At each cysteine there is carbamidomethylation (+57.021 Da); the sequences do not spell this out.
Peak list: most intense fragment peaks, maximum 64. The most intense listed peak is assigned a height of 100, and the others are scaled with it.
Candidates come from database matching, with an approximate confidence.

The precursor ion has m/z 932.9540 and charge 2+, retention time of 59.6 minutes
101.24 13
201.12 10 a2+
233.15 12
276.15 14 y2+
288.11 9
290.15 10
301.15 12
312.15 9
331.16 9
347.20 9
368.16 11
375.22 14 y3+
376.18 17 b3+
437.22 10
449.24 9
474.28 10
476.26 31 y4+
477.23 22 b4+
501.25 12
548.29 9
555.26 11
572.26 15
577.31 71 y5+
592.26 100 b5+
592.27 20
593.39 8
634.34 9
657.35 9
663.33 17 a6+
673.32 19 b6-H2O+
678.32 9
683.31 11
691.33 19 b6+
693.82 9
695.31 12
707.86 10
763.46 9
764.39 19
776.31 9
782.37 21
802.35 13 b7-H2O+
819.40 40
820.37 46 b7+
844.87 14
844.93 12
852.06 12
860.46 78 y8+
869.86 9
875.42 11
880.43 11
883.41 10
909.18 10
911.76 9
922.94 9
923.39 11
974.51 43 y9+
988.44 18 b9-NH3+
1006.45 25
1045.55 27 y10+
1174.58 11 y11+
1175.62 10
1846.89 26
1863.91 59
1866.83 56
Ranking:
* DIFTDVEANPSVTTVEK - near certain
PTMs: none | Formula: C81H129N19O31 | Calculated mass: 1863.9102 Da | Precursor error: -9.0 ppm | Share of listed intensity explained: 46% | Cleavages seen: 11 of 16 | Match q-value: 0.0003 | Measured neutral mass: 1863.893 Da | Peptide ends: one end was not made by the enzyme

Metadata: The peptides result from digestion with trypsin.